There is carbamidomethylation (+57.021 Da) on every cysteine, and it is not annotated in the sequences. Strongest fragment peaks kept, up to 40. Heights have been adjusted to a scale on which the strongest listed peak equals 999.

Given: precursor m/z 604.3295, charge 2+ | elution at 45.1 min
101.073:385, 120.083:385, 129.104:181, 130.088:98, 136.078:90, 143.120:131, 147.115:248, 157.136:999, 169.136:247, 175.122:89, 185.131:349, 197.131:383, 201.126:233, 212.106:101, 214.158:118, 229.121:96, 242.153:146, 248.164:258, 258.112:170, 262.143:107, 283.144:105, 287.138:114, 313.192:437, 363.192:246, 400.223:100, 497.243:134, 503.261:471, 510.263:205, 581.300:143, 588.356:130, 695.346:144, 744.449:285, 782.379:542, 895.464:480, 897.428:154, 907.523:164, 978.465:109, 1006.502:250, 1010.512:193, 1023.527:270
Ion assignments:
mz,ion
157.136,a2
782.379,y7
895.464,y8
503.261,y9-18(2+)
313.192,b3
101.073,Imm-Q
120.083,Imm-F
185.131,b2
1023.527,y9
1006.502,y9-17
147.115,y1
363.192,y3
201.126,internal-LS
510.263,y4
129.104,y1-18
242.153,internal-IQ
695.346,y6
581.300,y5
214.158,internal-IQ-28
262.143,y2
130.088,y1-17
Rank 1: AIQLSNAFTDK (prob. 99%)
Modifications: none
Formula: C53H86N14O18
Calculated monoisotopic mass: 1206.6245 Da
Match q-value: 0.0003

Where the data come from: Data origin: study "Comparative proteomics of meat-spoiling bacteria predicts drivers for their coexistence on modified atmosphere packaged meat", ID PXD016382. Recorded for this sample: material: bacterial cells; medium: meat simulation medium; time: exponential growth phase. The peptides come from proteins digested with trypsin. Instrument: Q Exactive HF-X; fragmentation: HCD.